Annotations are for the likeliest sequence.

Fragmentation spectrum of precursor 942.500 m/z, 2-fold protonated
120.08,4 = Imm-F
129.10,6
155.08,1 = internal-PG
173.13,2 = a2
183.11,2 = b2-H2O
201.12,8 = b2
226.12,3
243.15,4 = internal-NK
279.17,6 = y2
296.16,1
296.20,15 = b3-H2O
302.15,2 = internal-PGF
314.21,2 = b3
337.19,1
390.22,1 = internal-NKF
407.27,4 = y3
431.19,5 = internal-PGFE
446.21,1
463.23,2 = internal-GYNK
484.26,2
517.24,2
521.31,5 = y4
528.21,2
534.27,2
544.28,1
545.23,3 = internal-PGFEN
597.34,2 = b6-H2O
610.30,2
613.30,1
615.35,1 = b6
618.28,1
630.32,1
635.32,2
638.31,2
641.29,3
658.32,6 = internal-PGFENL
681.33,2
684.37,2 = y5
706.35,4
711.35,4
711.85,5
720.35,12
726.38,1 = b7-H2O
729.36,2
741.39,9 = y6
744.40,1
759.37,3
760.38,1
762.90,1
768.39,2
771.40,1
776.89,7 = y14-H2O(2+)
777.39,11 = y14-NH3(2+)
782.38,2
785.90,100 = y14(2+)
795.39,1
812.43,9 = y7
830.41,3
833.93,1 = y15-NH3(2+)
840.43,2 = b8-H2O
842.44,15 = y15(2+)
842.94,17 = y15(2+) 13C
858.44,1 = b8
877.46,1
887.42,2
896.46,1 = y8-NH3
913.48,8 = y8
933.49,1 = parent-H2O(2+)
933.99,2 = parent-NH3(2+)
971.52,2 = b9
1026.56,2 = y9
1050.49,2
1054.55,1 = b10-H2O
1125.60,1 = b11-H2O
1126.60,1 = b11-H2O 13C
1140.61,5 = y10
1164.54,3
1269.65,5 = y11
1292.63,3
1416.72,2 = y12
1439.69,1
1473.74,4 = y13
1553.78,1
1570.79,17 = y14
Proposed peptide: LSLPGFENLTAGYNKFL
Confidence: 0.99
Modified residues: none
Calculated monoisotopic mass: 1882.9829 Da
Explained intensity: 77%
Bonds covered: 14 of 16
Precursor neutral mass: 1882.985 Da

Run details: Fragmentation technique: HCD. The sample consists of synthetic peptides.